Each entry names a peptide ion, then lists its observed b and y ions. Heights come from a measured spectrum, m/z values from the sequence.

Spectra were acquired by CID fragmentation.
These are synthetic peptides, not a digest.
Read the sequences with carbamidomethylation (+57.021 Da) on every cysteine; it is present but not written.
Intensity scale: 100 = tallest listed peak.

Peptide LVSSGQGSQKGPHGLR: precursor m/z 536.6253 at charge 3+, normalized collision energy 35
173.116 <0.1> [y3^2+] 175.119 <0.4> [y1]
213.160 <4.2> [b2] 241.645 <0.4> [y4^2+]
288.203 <0.2> [y2] 290.172 <0.4> [y5^2+]
300.192 <0.7> [b3] 318.682 <0.6> [y6^2+]
345.224 <0.6> [y3] 382.730 <0.6> [y7^2+]
387.224 <0.3> [b4] 444.245 <0.8> [b5]
482.283 <0.6> [y4] 486.759 <0.8> [b10^2+]
490.275 <1.3> [y9^2+] 515.270 <4.7> [b11^2+]
518.786 <4.7> [y10^2+] 572.304 <0.8> [b6]
579.336 <0.7> [y5] 582.815 <1.6> [y11^2+]
611.326 <5.7> [y12^2+] 629.325 <0.3> [b7]
632.326 <0.6> [b13^2+] 636.358 <1.6> [y6]
654.842 <4.8> [y13^2+] 698.358 <100.0> [y14^2+]
716.357 <1.1> [b8] 717.378 <0.6> [b15^2+]
747.892 <6.1> [y15^2+] 764.453 <0.3> [y7]
844.416 <1.4> [b9] 892.511 <0.1> [y8]
972.511 <0.1> [b10] 979.543 <0.1> [y9]
1029.532 <0.1> [b11] 1036.565 <0.1> [y10]
1126.585 <0.1> [b12] 1221.645 <0.2> [y12]

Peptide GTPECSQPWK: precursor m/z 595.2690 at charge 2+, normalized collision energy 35
256.129 <0.1> [b3] 323.171 <0.1> [y5^2+]
333.192 <0.3> [y2] 385.172 <0.5> [b4]
403.187 <0.1> [y6^2+] 430.245 <5.2> [y3]
516.234 <100.0> [y8^2+] 545.202 <0.9> [b5]
558.303 <0.9> [y4] 566.758 <0.2> [y9^2+]
632.234 <0.4> [b6] 645.336 <1.5> [y5]
760.293 <2.6> [b7] 805.366 <2.5> [y6]
857.346 <0.2> [b8] 934.409 <0.5> [y7]
1031.462 <4.4> [y8] 1043.425 <1.7> [b9]

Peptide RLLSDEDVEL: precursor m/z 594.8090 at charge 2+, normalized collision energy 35
261.145 <12.1> [y2] 270.192 <0.7> [b2]
293.171 <0.1> [b5^2+] 357.693 <0.2> [b6^2+]
360.213 <1.4> [y3] 383.277 <3.9> [b3]
415.206 <1.8> [b7^2+] 464.740 <16.7> [b8^2+]
470.309 <1.3> [b4] 475.240 <1.5> [y4]
529.262 <100.0> [b9^2+] 585.336 <13.4> [b5]
604.282 <0.2> [y5] 714.378 <3.7> [b6]
719.309 <0.5> [y6] 806.341 <1.3> [y7]
829.405 <10.3> [b7] 919.425 <0.5> [y8]
928.473 <59.5> [b8] 1032.510 <0.1> [y9]
1057.516 <19.9> [b9]

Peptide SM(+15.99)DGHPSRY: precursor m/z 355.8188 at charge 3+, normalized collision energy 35
182.081 <2.4> [y1] 213.111 <0.1> [y3^2+]
235.075 <11.2> [b2] 261.637 <51.1> [y4^2+]
272.595 <10.3> [b5^2+] 321.121 <1.6> [b6^2+]
330.167 <4.3> [y5^2+] 338.182 <15.2> [y2]
350.102 <34.2> [b3] 358.677 <0.3> [y6^2+]
407.123 <2.5> [b4] 416.191 <100.0> [y7^2+]
425.214 <4.0> [y3] 442.688 <3.5> [b8^2+]
489.709 <16.7> [y8^2+] 522.267 <20.0> [y4]
544.182 <10.7> [b5]

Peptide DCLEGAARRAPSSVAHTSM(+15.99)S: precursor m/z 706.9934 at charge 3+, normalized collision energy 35
253.085 <5.6> [y2] 276.065 <3.5> [b2]
325.134 <0.3> [y6^2+] 340.117 <4.2> [y3]
389.149 <1.6> [b3] 418.184 <1.0> [y8^2+]
437.198 <0.6> [b8^2+] 441.165 <4.3> [y4]
461.700 <0.7> [y9^2+] 510.227 <0.6> [y10^2+]
515.248 <5.1> [b9^2+] 518.192 <2.5> [b4]
545.745 <1.1> [y11^2+] 550.767 <5.1> [b10^2+]
575.213 <2.4> [b5] 599.293 <4.6> [b11^2+]
642.809 <6.2> [b12^2+] 646.250 <11.7> [b6]
649.261 <10.1> [y6] 686.325 <77.2> [b13^2+]
701.846 <0.3> [y13^2+] 717.287 <1.0> [b7]
735.860 <11.6> [b14^2+] 737.365 <3.3> [y14^2+]
748.329 <1.2> [y7] 771.378 <42.5> [b15^2+]
801.394 <14.3> [y16^2+] 835.361 <1.7> [y8]
839.908 <100.0> [b16^2+] 865.916 <8.2> [y17^2+]
873.388 <3.2> [b8] 890.431 <31.9> [b17^2+]
922.393 <8.5> [y9] 922.458 <8.5> [y18^2+]
933.947 <32.3> [b18^2+] 1002.473 <0.9> [y19^2+]
1007.465 <2.7> [b19^2+] 1019.446 <1.4> [y10]
1029.489 <0.4> [b9] 1090.483 <1.0> [y11]
1100.527 <0.4> [b10] 1197.579 <0.1> [b11]
1284.611 <0.2> [b12] 1371.643 <0.1> [b13]
1473.723 <0.1> [y14] 1541.749 <0.1> [b15]

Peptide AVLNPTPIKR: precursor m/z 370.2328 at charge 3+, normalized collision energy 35
152.111 <0.1> [y2^2+] 171.113 <100.0> [b2]
175.119 <0.5> [y1] 208.653 <0.1> [y3^2+]
257.179 <3.3> [y4^2+] 284.197 <14.5> [b3]
303.214 <0.2> [y2] 307.703 <1.6> [y5^2+]
356.229 <43.9> [y6^2+] 398.240 <8.7> [b4]
413.251 <53.4> [y7^2+] 416.298 <0.3> [y3]
467.790 <0.3> [b9^2+] 495.293 <0.3> [b5]
513.351 <8.5> [y4] 519.327 <16.3> [y9^2+]
596.340 <0.9> [b6] 614.398 <0.3> [y5]
693.393 <0.2> [b7] 711.451 <6.9> [y6]
806.477 <0.1> [b8]

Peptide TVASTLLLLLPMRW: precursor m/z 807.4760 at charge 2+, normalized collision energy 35
272.160 <0.9> [b3] 359.193 <4.1> [b4]
361.198 <3.0> [y2] 460.240 <1.1> [b5]
492.239 <4.7> [y3] 521.318 <1.2> [y8^2+]
573.324 <4.5> [b6] 589.292 <100.0> [y4]
628.383 <12.4> [y10^2+] 671.899 <35.7> [y11^2+]
686.408 <6.2> [b7] 702.376 <39.2> [y5]
705.431 <73.2> [b13^2+] 799.492 <0.8> [b8]
815.460 <10.9> [y6] 912.576 <15.1> [b9]
928.544 <9.9> [y7] 1025.661 <36.4> [b10]
1041.628 <4.3> [y8] 1122.713 <2.4> [b11]
1154.712 <1.1> [y9] 1253.754 <1.4> [b12]
1255.760 <14.7> [y10] 1409.855 <17.8> [b13]

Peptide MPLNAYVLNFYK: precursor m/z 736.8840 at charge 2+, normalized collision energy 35
229.101 <2.8> [b2] 310.176 <9.7> [y2]
342.185 <31.0> [b3] 392.224 <0.9> [y6^2+]
456.228 <11.7> [b4] 457.245 <15.9> [y3]
509.274 <0.7> [y8^2+] 527.265 <22.6> [b5]
566.295 <1.2> [y9^2+] 571.287 <37.4> [y4]
622.837 <9.0> [y10^2+] 671.364 <81.7> [y11^2+]
684.372 <53.9> [y5] 690.328 <18.3> [b6]
783.440 <53.2> [y6] 789.396 <11.6> [b7]
902.480 <14.2> [b8] 946.503 <100.0> [y7]
1016.523 <9.7> [b9] 1017.540 <56.4> [y8]
1131.583 <78.6> [y9] 1163.592 <10.0> [b10]
1244.667 <35.8> [y10] 1326.655 <8.5> [b11]
1341.720 <14.2> [y11]

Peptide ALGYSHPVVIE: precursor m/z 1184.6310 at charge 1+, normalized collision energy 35
360.213 <0.3> [y3] 405.213 <0.4> [b4]
459.281 <0.4> [y4] 492.245 <0.5> [b5]
556.334 <7.9> [y5] 629.304 <37.8> [b6]
693.393 <3.8> [y6] 726.357 <3.5> [b7]
780.425 <3.5> [y7] 825.425 <24.4> [b8]
924.494 <68.5> [b9] 943.488 <1.6> [y8]
1000.510 <7.3> [y9] 1037.578 <100.0> [b10]
1113.594 <0.7> [y10]